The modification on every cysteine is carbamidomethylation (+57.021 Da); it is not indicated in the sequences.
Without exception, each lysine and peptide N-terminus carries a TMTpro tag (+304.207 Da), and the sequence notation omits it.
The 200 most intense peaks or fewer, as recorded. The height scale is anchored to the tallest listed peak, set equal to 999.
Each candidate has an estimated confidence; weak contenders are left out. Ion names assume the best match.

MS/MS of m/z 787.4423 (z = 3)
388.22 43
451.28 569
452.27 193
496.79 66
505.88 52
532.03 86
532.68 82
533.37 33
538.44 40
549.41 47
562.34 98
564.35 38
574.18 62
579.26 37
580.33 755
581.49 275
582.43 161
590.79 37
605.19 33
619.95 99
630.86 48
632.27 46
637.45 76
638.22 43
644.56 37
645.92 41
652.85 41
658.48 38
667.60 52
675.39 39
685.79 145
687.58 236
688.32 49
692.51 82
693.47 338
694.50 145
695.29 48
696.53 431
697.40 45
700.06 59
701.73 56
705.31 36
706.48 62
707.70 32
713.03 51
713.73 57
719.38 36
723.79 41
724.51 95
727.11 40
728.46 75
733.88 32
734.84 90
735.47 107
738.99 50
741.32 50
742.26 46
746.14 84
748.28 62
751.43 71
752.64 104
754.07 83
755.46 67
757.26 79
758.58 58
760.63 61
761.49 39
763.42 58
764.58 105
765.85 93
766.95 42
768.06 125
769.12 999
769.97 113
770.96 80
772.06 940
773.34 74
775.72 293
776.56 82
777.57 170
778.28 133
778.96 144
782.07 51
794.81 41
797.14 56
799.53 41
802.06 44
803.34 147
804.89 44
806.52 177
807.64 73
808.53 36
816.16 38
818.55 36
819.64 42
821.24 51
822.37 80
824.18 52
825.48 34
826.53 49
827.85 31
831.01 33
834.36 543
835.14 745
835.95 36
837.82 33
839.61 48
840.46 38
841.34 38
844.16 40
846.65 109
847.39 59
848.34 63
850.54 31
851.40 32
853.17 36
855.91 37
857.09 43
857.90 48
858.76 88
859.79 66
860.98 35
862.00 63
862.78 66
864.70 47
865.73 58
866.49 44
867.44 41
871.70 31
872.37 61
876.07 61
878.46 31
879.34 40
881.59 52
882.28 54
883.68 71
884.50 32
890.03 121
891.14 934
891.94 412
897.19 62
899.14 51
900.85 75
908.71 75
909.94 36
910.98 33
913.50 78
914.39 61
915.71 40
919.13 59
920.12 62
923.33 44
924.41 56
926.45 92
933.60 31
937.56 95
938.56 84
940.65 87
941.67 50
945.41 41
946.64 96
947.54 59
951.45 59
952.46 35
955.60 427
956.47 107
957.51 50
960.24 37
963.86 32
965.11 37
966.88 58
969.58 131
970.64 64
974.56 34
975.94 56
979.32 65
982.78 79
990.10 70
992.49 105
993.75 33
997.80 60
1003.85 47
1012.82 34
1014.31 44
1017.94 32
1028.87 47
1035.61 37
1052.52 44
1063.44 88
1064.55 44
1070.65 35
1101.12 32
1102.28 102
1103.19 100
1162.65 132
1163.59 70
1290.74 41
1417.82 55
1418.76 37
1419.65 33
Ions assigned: y1 451.28, y2 580.33, y3 693.47, y4 806.52, y5 969.58, y6 1070.65, b4 763.42, b7 992.49, b8 1063.44, b9 1162.65, b10 1290.74, b11^2+ 696.53, b13^2+ 834.36, b14^2+ 891.14, b15^2+ 955.60, y2-H2O 562.34, b11-H2O^2+ 687.58, b12-H2O^2+ 769.12, b15-H2O^2+ 946.64, y1 iso1 452.27, y2 iso1 581.49, y3 iso1 694.50, y4 iso1 807.64, y5 iso1 970.64, b8 iso1 1064.55, b9 iso1 1163.59
Sequence: AQQMTGAAVQTYLLEK
Confidence: 0.90
PTMs: only the fixed ones; Chemical formula: C92[13C]14H176N22[15N]4O31S; Monoisotopic mass: 2359.3067 Da; Mass error: -0.7 ppm; Explained intensity: 36%; Backbone bonds with an ion: 10 of 15; Source protein: Unconventional myosin-XIX (MYO19, Q96H55); Residues: 207-222; Protein's organism: Homo sapiens; Observed mass: 2359.305 Da; Order not shown by the fragments: A1-M4, T5-A7

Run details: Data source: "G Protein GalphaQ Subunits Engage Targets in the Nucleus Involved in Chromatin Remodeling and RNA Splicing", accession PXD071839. Sampled organism(s): Homo sapiens. Recorded for this sample: strain: HEK293A; material: cells; extract: streptavidin pulldown of biotinylated proteins; multiplexed conditions: Galphaq(Q209L)-TurboID, Galphaq(wild type)-TurboID, TurboID-CaaX control. Proteolysis was carried out with trypsin. Precursors were fragmented using CID; instrument: Orbitrap Fusion. MS2 resolution: low (0.5 m/z tolerance).